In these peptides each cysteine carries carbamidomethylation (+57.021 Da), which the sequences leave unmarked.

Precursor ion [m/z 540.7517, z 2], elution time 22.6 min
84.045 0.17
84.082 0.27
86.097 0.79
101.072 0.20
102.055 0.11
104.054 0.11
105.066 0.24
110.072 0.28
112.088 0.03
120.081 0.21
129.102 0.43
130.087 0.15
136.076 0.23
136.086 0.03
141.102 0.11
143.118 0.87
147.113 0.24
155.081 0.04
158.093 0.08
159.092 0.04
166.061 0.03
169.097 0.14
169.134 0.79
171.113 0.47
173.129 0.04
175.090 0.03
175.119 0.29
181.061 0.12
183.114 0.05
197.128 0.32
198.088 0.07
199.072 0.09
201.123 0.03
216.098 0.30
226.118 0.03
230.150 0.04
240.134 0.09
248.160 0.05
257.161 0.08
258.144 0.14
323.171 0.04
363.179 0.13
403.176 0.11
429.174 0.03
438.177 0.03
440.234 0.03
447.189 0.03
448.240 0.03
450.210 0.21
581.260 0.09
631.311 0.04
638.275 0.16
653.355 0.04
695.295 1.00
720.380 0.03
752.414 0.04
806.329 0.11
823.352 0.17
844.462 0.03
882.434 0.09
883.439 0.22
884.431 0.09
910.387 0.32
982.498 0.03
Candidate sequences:
  GLSQGGMSGMR, 99%
Modified residues: none; Elemental formula: C41H73N15O15S2; Monoisotopic mass: 1079.4852 Da; Precursor error: +3.4 ppm; Explained intensity: 56%; Backbone bonds with an ion: 8 of 10; From protein: histidine kinase (MXAN_6855, Q1CXA1); Location: 480-490; Precursor neutral mass: 1079.489 Da; Order not fixed by the main ion series: G1-L2, G9-M10
Peak annotations:
84.045 → Imm-Q-17
86.097 → Imm-L/I
101.072 → Imm-Q
104.054 → Imm-M
112.088 → Imm-R-17
143.118 → a2
158.093 → y1-17
171.113 → b2
173.129 → internal LS-28
175.119 → y1
183.114 → internal LS-18
198.088 → internal SQ-18
201.123 → internal LS
216.098 → internal SQ
230.150 → a3
240.134 → b3-18
258.144 → b3
363.179 → y3
403.176 → y8-18^2
447.189 → y9-17^2
450.210 → y4
581.260 → y5
638.275 → y6
695.295 → y7
806.329 → y8-17
823.352 → y8
910.387 → y9

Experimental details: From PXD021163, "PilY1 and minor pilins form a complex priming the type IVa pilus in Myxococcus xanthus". This sample is of Myxococcus xanthus DK 1622 origin. The proteins had been digested by trypsin. Tandem mass spectra were obtained on Q Exactive.